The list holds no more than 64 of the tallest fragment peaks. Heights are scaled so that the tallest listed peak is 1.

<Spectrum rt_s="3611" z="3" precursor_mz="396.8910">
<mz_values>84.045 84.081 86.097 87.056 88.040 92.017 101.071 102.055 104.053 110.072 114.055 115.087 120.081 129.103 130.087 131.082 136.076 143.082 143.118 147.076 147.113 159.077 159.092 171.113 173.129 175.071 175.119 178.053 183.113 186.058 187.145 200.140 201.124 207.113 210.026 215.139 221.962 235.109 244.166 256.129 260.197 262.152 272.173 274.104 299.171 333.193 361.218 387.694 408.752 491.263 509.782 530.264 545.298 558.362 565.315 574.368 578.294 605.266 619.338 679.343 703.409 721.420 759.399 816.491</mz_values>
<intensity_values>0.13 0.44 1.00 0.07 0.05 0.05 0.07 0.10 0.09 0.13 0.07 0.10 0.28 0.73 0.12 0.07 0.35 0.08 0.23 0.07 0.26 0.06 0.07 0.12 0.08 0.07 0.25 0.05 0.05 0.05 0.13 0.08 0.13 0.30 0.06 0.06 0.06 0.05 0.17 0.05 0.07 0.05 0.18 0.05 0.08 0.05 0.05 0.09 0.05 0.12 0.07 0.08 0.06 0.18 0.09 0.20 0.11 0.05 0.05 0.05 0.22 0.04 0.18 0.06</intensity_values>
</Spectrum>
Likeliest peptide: VASDIEGITKR (95%)
Modifications: none; Molecular formula: C50H89N15O18; Precursor mass error: +0.1 ppm; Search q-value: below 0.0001; Precursor neutral mass: 1187.651 Da
Annotated peaks: immonium E-H2O = 84.045; immonium K-NH3 = 84.081; immonium L/I = 86.097; immonium D = 88.040; immonium E = 102.055; a2 = 143.118; b2 = 171.113; y1 = 175.119; internal ASD = 274.104; y7++ = 408.752; y9++ = 509.782; y10++ = 545.298; y5 = 574.368; y6 = 703.409; y7 = 816.491

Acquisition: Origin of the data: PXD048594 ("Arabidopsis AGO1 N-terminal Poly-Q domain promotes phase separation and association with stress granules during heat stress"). The sample was obtained from Arabidopsis thaliana. Conditions of this sample: material: seedlings, GFP immunoprecipitate. The sample was digested using trypsin. Instrument for these spectra: Q Exactive Plus.